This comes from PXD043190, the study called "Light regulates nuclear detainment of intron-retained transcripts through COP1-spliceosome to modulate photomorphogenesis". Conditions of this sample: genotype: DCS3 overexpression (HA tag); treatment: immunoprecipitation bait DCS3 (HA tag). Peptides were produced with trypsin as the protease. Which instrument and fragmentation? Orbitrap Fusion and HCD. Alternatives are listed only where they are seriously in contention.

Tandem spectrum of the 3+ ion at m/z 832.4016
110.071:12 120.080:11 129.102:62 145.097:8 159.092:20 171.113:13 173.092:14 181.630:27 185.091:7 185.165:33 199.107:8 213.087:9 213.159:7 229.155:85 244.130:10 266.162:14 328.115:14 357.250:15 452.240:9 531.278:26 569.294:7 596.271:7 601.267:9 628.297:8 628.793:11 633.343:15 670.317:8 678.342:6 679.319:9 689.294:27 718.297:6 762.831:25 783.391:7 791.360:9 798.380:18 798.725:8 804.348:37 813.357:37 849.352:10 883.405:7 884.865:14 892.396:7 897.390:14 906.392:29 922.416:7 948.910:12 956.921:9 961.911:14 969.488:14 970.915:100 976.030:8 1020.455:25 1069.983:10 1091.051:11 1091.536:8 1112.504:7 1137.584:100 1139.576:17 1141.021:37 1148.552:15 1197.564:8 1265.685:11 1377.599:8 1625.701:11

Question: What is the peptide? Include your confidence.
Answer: TAAYGHFGRDDADFTWEVVKPL
Probability correct: 0.99

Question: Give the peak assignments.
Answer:
110.07	imm(H)
120.08	imm(F)
145.10	a2
159.09	imm(W)
173.09	b2
229.16	y2
244.13	b3
357.25	y3
596.27	b11^2
601.27	b6
689.29	b13^2
762.83	b14^2
798.73	y21^3
804.35	b15-H2O^2
813.36	b15^2
897.39	b16-H2O^2
906.39	b16^2
961.91	b17-H2O^2
970.92	b17^2
1020.46	b18^2
1069.98	b19^2
1197.56	y21^2
1377.60	b13
1625.70	b15